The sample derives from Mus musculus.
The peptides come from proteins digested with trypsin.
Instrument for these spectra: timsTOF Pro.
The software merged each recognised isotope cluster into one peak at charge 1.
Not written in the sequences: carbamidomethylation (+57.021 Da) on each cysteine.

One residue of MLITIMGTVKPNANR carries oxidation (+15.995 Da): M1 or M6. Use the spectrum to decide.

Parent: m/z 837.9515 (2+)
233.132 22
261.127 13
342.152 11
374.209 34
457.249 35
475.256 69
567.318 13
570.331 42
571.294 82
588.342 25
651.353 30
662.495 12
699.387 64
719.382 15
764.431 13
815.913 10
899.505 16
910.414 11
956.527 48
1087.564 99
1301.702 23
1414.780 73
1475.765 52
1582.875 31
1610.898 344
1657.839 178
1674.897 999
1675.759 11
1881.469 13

The peptide is M(+15.99)LITIMGTVKPNANR, with the modification on M1. Agreement with b4 at 475.256, y10 at 1087.564 and y13 at 1414.780 is found for M1 but not for M6.

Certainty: 99%
Identified fragments:
- prec, 1674.897
- y10, 1087.564
- y5, 571.294
- y13, 1414.780
- b4, 475.256
- y6, 699.387
- y9, 956.527
- b5-H2O, 570.331
- b4-H2O, 457.249
- b3, 374.209
- y12^2+, 651.353
- b5, 588.342
- y12, 1301.702
- a2, 233.132
- y8, 899.505
- b6, 719.382
- y14^2+, 764.431
- b2, 261.127